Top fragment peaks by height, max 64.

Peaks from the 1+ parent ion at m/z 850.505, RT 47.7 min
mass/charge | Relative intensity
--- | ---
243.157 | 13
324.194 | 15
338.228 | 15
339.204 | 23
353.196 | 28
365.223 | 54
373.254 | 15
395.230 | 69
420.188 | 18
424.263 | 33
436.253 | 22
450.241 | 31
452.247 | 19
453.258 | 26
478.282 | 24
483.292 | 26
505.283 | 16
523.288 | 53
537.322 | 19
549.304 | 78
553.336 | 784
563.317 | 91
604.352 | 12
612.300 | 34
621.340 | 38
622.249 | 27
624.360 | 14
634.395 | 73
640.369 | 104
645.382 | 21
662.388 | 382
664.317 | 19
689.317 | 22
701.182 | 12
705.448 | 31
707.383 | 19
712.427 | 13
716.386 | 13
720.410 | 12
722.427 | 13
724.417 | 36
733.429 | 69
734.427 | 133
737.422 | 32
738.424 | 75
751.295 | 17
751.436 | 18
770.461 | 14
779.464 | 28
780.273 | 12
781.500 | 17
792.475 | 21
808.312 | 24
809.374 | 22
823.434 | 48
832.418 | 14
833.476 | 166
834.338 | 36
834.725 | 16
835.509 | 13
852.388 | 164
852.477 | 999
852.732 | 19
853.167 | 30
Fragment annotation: 553.34 [y6], 640.37 [y7], 737.42 [y8], 395.23 [b4], 563.32 [b6], 662.39 [b7], 733.43 [b8], 634.40 [a7], 833.48 [parent-NH3], 339.20 [internal PAVA], 365.22 [internal PPAV], 436.25 [internal PPAVA], 450.24 [internal PSPPA], 549.30 [internal PSPPAV]
Best candidate: LPSPPAVAV
Confidence: about even
Other candidates: LPSPQVLP, about even
Another sequence also explains some of the peaks.
Precursor neutral mass: 849.498 Da

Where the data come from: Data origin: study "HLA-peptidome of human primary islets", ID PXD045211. Sample origin: Homo sapiens. Experimental condition: material: pancreatic islets; clinical group: non-diabetic donor; treatment: none (untreated); extract: HLA class I-bound peptides (W6/32 immunoprecipitation). The peptides under study were measured in the absence of a protease digestion step. The instrument used was timsTOF SCP.